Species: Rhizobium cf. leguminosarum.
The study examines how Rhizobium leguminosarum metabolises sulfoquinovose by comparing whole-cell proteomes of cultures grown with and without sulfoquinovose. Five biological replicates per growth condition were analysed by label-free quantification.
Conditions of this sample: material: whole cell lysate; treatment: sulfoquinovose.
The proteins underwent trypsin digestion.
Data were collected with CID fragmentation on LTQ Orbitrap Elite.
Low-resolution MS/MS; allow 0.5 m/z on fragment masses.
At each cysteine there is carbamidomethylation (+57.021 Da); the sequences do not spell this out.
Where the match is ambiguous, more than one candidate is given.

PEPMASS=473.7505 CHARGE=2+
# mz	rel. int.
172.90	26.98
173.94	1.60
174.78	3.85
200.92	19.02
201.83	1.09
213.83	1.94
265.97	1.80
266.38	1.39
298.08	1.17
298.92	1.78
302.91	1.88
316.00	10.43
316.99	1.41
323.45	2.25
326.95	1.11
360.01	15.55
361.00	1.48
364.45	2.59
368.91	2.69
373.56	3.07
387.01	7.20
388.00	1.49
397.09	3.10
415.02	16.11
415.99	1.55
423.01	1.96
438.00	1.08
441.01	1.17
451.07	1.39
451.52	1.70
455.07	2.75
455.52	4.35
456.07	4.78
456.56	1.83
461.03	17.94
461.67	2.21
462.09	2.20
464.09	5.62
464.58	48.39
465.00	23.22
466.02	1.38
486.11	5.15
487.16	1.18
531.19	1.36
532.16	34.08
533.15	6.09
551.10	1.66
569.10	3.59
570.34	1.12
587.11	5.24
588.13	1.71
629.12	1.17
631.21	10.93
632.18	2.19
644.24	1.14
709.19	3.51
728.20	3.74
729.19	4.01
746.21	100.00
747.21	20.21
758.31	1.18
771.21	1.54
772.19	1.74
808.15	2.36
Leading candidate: TVDVATGQR
Reliability: very strong
Chemical formula: C38H67N13O15; Calculated mass: 945.4880 Da; Cleavages seen: 5 of 8; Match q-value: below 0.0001; Neutral mass: 945.486 Da; Stretches of unproven order: T1-V2, G7-R9
Explained peaks:
172.90: a2
200.92: b2
316.00: b3
360.01: y3
361.00: y3 13C
373.56: y7²⁺
387.01: a4
397.09: b4-H2O
415.02: b4
415.99: b4 13C
461.03: y4
464.58: p-H2O²⁺
486.11: b5
487.16: b5 13C
532.16: y5
533.15: y5 13C
569.10: b6-H2O
587.11: b6
588.13: b6 13C
631.21: y6
632.18: y6 13C
728.20: y7-H2O
729.19: y7-NH3
746.21: y7
747.21: y7 13C